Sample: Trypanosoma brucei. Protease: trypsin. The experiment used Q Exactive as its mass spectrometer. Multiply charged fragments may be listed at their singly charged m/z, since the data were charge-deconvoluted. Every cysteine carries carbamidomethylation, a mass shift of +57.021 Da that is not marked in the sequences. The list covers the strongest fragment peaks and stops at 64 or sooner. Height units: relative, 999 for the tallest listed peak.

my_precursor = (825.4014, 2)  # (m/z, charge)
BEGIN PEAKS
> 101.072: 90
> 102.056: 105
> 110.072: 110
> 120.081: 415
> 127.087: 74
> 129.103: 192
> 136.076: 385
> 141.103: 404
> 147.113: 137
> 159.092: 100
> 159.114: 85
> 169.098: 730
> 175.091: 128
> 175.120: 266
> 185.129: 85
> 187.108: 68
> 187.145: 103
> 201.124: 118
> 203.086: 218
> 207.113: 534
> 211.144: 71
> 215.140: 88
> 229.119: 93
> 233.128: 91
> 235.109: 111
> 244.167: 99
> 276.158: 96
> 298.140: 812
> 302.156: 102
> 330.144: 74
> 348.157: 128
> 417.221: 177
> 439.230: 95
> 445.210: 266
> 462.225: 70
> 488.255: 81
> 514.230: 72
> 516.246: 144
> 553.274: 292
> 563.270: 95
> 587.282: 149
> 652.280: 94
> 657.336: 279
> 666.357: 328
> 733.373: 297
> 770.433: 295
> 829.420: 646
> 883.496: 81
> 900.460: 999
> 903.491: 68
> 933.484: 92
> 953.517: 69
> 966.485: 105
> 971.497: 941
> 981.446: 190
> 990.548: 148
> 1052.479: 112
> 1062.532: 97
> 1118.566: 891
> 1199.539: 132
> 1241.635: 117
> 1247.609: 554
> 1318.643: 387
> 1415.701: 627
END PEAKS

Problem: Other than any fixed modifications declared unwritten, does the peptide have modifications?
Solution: No, nothing to report.

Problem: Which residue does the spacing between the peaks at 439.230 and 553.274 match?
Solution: Measured gap 114.044 versus residue mass 114.043: a match to asparagine (N).

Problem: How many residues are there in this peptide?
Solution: Residues: 14.

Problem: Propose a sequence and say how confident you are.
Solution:
1) SFPAEFAAYLNYTR - 0.99

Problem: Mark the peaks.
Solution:
- 102.056: imm. E
- 120.081: imm. F
- 136.076: imm. Y
- 141.103: int(PA-CO)
- 169.098: int(PA)
- 175.120: y1
- 207.113: a2
- 235.109: b2
- 298.140: int(PAE)
- 330.144: int(AEF-H2O)
- 348.157: int(AEF)
- 439.230: y3
- 445.210: int(FPAE)
- 514.230: b5-H2O
- 516.246: int(PAEFA)
- 553.274: y4
- 587.282: int(PAEFAA)
- 666.357: y5
- 829.420: y6
- 900.460: y7
- 971.497: y8
- 1118.566: y9
- 1247.609: y10
- 1318.643: y11
- 1415.701: y12

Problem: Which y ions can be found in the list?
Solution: y1, y3, y4, y5, y6, y7, y8, y9, y10, y11 and y12.

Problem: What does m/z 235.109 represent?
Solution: The signal at m/z 235.109 is annotated b2: the first 2 residues (SF), charge 1+.

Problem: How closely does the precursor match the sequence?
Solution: Error -0.2 ppm vs. calculated m/z 825.4016.